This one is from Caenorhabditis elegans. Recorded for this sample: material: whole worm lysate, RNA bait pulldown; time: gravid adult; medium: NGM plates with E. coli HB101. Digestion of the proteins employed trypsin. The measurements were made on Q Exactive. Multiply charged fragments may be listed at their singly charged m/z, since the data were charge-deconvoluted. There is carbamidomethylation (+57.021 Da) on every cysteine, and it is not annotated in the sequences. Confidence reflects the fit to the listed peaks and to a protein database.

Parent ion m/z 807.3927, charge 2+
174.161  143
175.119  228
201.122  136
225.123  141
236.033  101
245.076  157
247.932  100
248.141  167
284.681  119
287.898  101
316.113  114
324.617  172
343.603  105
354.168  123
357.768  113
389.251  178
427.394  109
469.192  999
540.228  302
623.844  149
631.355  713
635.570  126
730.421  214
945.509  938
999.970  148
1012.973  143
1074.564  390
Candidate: [Gln->pyro-Glu]-QLEDAESQVNQLTR
Estimated probability: 99%
Molecular formula: C66H108N20O27; Error: +1.0 ppm; Cleavages seen: 9 of 13; Protein's organism: Caenorhabditis elegans
Fragment ions: b4 at 469.192, y8 at 945.509, y5 at 631.355, y9 at 1074.564, b5 at 540.228, y1 at 175.119, y6 at 730.421, y3 at 389.251, ED internal at 245.076, b2 at 225.123, b3 at 354.168, EDA internal at 316.113